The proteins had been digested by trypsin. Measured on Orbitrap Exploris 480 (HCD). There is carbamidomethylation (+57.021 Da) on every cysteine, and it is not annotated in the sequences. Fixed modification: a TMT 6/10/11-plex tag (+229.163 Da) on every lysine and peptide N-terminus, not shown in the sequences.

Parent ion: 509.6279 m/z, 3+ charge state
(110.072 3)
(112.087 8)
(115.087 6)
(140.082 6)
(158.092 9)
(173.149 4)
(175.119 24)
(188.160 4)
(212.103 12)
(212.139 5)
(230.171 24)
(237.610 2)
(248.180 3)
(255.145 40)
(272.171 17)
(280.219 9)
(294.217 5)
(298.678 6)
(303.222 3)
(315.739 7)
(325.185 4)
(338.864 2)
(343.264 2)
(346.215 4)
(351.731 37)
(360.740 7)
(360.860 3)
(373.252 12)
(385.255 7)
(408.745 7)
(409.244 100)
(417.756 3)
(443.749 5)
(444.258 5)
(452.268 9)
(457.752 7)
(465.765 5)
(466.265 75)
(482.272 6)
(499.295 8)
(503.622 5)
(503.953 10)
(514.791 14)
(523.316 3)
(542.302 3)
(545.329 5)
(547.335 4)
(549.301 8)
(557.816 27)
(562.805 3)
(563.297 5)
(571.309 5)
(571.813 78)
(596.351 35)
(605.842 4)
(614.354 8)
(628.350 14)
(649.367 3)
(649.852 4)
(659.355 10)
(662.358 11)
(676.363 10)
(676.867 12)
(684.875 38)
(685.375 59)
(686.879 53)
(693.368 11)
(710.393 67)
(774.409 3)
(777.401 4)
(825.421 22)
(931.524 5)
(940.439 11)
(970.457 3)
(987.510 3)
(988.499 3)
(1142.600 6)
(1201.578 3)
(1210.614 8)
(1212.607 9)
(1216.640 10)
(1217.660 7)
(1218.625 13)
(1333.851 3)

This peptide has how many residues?
9 residues.

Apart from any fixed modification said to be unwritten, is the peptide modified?
No reportable modification.

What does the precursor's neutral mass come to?
The m/z less the proton mass (1.00728), all multiplied by 3, is 1525.862 Da.

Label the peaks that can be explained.
| m/z | ion |
|---|---|
| 175.119 | y1 |
| 272.171 | y2 |
| 385.255 | y3 |
| 499.295 | y4 |
| 596.351 | y5 |
| 298.678 | y5^2+ |
| 710.393 | y6 |
| 825.421 | y7 |
| 940.439 | y8 |
| 294.217 | b1^2+ |
| 351.731 | b2^2+ |
| 409.244 | b3^2+ |
| 931.524 | b4 |
| 466.265 | b4^2+ |
| 514.791 | b5^2+ |
| 571.813 | b6^2+ |
| 628.350 | b7^2+ |
| 158.092 | y1-NH3 |
| 255.145 | y2-NH3 |
| 482.272 | y4-NH3 |
| 693.368 | y6-NH3 |
| 457.752 | b4-NH3^2+ |
| 562.805 | b6-H2O^2+ |
| 563.297 | b6-NH3^2+ |
| 503.622 | prec-H2O^3+ |
| 503.953 | prec-NH3^3+ |
| 212.103 | internal NP |
| 325.185 | internal PNL |
| 112.087 | imm R-NH3 |
| 230.171 | cleaved tag |

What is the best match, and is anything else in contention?
KDDNPNLPR - 0.99

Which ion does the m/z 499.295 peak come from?
That peak, m/z 499.295, is y4: the last 4 residues (NLPR), charge 1+.

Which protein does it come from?
Albumin (ALB, P02768), residues 130 to 138.

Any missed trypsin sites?
1, namely after K1.